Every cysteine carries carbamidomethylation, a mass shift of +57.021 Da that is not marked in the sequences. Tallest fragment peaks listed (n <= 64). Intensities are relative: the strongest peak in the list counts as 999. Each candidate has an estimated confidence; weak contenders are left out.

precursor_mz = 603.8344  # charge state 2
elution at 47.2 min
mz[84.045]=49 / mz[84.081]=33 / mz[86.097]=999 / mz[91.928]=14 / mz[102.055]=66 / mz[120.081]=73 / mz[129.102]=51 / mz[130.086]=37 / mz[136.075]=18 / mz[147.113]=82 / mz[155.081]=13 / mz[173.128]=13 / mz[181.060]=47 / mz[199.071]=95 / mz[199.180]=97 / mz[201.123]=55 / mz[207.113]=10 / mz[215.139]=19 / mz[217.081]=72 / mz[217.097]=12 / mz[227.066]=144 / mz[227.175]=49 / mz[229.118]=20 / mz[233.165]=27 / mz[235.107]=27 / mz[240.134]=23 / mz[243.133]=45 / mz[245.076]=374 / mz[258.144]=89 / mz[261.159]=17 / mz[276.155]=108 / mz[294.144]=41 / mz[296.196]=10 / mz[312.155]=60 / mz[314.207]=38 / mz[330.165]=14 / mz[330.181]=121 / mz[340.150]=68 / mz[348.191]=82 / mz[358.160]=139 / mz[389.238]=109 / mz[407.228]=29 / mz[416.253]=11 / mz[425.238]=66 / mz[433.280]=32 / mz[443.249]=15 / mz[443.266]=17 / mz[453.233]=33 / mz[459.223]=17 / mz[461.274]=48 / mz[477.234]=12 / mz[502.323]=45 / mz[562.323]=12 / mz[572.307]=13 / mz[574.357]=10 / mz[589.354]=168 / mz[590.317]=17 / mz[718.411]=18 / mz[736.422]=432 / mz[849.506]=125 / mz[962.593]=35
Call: EDLIFSLLEK
Probability correct: 0.99
Bonds covered: 8 of 9 | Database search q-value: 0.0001 | Protein match: Biotin and thiamin synthesis associated (Cthe_0654, A3DD60) | Protein's organism: Acetivibrio thermocellus | Order not shown by the fragments: E1-D2
Fragment annotation:
147.113  y1
276.155  y2
389.238  y3
502.323  y4
589.354  y5
736.422  y6
849.506  y7
962.593  y8
245.076  b2
358.160  b3
129.102  y1-H2O
130.086  y1-NH3
258.144  y2-H2O
718.411  y6-H2O
416.253  y7-H2O++
227.066  b2-H2O
340.150  b3-H2O
453.233  b4-H2O
102.055  a1
217.081  a2
330.165  a3
173.128  SL-CO internal
199.180  LI-CO internal
201.123  SL internal
207.113  FS-CO internal
215.139  LE-CO internal
217.097  FS-H2O internal
227.175  LI internal
229.118  DL internal
233.165  IF-CO internal
235.107  FS internal
243.133  LE internal
261.159  IF internal
296.196  SLL-H2O internal
314.207  SLL internal
330.181  IFS-H2O internal
348.191  IFS internal
443.249  SLLE internal
461.274  LIFS internal
84.045  imm E-H2O
84.081  imm K-NH3
86.097  imm L/I
120.081  imm F

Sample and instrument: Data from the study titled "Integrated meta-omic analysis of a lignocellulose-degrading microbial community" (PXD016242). Conditions of this sample: organism: SEM1b microbial consortium (Ruminiclostridium thermocellum, Coprothermobacter proteolyticus, Methanothermobacter thermautotrophicus and others); material: cells from culture; medium: spruce cellulose medium; time: 18 h. The peptides come from proteins digested with trypsin. Acquired on Q Exactive with HCD.